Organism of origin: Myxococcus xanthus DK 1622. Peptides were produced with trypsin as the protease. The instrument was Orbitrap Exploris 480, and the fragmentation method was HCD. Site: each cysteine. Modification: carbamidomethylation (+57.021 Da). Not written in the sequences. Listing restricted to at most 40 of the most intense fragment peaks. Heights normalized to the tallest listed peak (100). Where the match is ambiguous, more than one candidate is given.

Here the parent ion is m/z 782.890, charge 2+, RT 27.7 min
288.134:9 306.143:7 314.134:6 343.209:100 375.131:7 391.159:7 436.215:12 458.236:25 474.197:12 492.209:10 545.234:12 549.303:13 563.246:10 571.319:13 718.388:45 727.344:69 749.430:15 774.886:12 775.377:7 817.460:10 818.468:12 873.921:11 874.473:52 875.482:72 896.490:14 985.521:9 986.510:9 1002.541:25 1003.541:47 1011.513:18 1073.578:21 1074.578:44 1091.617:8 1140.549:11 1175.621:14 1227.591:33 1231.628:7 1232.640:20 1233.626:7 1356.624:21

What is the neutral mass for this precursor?
M = (m/z − 1.00728) × 2 = 1563.765 Da.

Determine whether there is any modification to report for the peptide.
No modifications to list.

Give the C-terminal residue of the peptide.
Arginine (R)

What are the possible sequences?
ADFGTAQGVFIDPAR [very high, 99%]

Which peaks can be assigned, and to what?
{"343.209": "y3", "458.236": "y4", "571.319": "y5", "718.388": "y6", "817.460": "y7", "874.473": "y8", "1002.541": "y9", "1073.578": "y10", "1231.628": "y12", "391.159": "b4", "492.209": "b5", "563.246": "b6", "985.521": "y9-NH3", "474.197": "b5-H2O", "545.234": "b6-H2O", "306.143": "a3"}

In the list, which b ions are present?
b4, b5 and b6.